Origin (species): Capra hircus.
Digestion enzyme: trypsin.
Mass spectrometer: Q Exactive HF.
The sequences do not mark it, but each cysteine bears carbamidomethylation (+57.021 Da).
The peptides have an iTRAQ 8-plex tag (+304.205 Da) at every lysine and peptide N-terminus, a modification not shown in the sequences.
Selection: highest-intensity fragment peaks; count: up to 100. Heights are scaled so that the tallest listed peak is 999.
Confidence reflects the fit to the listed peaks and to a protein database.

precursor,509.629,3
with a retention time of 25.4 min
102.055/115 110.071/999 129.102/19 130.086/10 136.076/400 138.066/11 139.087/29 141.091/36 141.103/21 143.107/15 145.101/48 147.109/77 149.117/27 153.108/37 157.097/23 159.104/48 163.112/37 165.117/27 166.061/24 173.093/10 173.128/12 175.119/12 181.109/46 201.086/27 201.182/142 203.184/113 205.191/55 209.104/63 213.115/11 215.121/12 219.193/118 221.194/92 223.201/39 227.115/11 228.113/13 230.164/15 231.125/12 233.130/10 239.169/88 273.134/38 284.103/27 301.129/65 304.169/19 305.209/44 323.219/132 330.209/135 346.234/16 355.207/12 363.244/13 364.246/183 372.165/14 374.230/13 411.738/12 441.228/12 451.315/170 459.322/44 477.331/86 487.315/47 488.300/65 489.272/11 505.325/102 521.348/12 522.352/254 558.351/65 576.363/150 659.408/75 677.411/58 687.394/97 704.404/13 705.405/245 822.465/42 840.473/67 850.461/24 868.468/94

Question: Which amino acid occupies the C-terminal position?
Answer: Lysine [K].

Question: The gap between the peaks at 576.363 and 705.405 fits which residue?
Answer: The separation is 129.042, consistent with glutamate (E) at residue mass 129.043.

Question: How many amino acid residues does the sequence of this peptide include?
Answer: Length: 8 residues.

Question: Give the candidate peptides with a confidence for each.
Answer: SLAEYHAK
Match probability: 99%

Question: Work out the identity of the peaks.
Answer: {"H immonium": 110.071, "Y immonium": 136.076, "y2": 522.352, "b4": 705.405, "a1": 364.246, "y1": 451.315, "b3": 576.363, "y3 2+": 330.209, "E immonium": 102.055, "b2": 505.325, "b4-H2O": 687.394, "b5": 868.468, "a2": 477.331, "y3": 659.408, "a5": 840.473, "b3-H2O": 558.351, "int. YH": 301.129, "int. HA": 209.104, "a4": 677.411, "b2-H2O": 487.315, "int. HA-CO": 181.109, "intact tag": 305.209, "y4": 822.465, "int. YH-CO": 273.134, "int. AE": 201.086, "b5-H2O": 850.461, "int. YHA": 372.165, "y4 2+": 411.738, "int. AE-CO": 173.093}

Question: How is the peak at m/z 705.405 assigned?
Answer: The peak at m/z 705.405 is assigned to b4, which represents the first 4 residues (SLAE), charge 1+.

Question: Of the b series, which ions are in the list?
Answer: b2, b3, b4 and b5.